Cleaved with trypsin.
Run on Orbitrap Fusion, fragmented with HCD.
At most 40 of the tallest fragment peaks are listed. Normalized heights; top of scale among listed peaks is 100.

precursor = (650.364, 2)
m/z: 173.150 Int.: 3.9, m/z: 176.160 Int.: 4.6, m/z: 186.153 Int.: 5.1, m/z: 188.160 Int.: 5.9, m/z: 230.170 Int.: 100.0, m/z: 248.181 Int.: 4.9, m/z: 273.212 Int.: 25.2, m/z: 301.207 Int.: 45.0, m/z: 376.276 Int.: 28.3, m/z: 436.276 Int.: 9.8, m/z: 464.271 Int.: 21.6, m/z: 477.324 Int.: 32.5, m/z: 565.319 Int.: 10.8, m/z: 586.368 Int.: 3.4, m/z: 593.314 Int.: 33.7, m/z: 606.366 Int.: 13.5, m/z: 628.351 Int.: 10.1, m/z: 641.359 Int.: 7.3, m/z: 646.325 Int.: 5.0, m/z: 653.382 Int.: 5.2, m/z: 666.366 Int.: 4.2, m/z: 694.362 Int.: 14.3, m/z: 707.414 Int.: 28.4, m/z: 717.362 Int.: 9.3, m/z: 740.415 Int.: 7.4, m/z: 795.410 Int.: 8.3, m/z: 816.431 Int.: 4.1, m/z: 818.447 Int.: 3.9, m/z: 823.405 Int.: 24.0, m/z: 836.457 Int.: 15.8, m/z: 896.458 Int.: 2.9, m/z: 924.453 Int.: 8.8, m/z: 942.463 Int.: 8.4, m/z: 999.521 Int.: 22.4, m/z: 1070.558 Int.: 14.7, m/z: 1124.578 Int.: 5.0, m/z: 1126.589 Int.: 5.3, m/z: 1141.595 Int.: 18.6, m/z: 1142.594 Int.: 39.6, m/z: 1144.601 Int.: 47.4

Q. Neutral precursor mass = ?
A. The neutral mass is 1298.713 Da, from (m/z − 1.00728) × 2.

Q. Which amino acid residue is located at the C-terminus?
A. Lysine (K)

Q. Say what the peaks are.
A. 376.276 is y1 +K[TMT6plex], 477.324 is y2 +T, 606.366 is y3 +E, 707.414 is y4 +T, 836.457 is y5 +E, 999.521 is y6 +Y, 301.207 is b1 +[TMT6plex]-A, 464.271 is b2 +Y, 593.314 is b3 +E, 694.362 is b4 +T, 823.405 is b5 +E, 924.453 is b6 +T, 818.447 is y5-H2O, 273.212 is a1, 436.276 is a2, 565.319 is a3, 666.366 is a4, 795.410 is a5, 896.458 is a6, 641.359 is prec-H2O^2+, 230.170 is intact tag

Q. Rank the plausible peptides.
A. [TMT6plex]-AYETETK[TMT6plex] (confident, 99%)

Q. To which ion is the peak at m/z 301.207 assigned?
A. m/z 301.207 is labelled b1, which refers to the first residue (A), charge 1+.